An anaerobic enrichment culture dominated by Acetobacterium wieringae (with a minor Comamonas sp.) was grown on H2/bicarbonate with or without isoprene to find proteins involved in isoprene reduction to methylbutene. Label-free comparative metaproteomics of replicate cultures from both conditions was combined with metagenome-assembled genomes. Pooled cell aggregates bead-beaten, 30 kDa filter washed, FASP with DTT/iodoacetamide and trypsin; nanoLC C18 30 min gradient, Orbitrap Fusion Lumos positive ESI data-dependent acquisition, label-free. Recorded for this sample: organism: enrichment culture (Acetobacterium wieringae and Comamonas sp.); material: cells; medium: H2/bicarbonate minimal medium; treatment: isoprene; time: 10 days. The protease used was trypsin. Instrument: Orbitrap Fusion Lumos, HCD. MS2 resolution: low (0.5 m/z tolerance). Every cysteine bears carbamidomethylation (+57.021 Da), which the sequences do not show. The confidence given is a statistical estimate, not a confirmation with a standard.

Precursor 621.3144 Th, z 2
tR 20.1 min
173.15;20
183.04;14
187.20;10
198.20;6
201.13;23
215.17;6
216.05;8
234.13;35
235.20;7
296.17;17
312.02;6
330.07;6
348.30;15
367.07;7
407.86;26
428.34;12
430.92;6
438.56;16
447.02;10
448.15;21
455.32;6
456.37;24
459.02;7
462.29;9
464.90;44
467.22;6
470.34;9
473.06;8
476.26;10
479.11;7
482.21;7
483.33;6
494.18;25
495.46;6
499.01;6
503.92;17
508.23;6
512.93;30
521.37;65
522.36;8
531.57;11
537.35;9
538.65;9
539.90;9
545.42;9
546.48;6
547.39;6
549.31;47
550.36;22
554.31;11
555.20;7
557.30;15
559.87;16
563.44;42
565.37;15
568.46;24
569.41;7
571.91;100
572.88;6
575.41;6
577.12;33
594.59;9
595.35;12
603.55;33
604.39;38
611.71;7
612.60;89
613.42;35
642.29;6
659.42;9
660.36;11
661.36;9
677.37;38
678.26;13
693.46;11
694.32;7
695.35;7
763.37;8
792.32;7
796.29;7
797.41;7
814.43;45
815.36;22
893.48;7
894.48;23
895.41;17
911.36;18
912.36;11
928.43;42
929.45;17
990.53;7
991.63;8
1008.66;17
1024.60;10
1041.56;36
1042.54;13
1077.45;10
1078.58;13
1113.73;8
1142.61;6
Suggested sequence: VTLNHQSNNSK
Conf.: 99%
Modified residues: none
Chemical formula: C50H84N18O19
Precursor error: -1.4 ppm
Intensity explained: 54%
Backbone bonds with an ion: 9 of 10
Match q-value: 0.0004
Order not fixed by the main ion series: S10-K11
Annotated peaks:
- a2, 173.15
- b2, 201.13
- y2, 234.13
- b3-H2O, 296.17
- y3, 348.30
- y7++, 407.86
- b4, 428.34
- y4, 462.29
- y8++, 464.90
- y9++, 521.37
- a5, 537.35
- b5-H2O, 547.39
- y5, 549.31
- y5 isotope, 550.36
- b5, 565.37
- y10++, 571.91
- parent-H2O++, 612.60
- y6-NH3, 660.36
- y6, 677.37
- y6 isotope, 678.26
- b6, 693.46
- b7-NH3, 763.37
- y7-NH3, 797.41
- y7, 814.43
- y7 isotope, 815.36
- b8, 894.48
- b8 isotope, 895.41
- y8, 928.43
- y8 isotope, 929.45
- b9-H2O, 990.53
- b9, 1008.66
- y9, 1041.56
- y9 isotope, 1042.54
- b10-H2O, 1077.45
- b10-NH3, 1078.58
- y10, 1142.61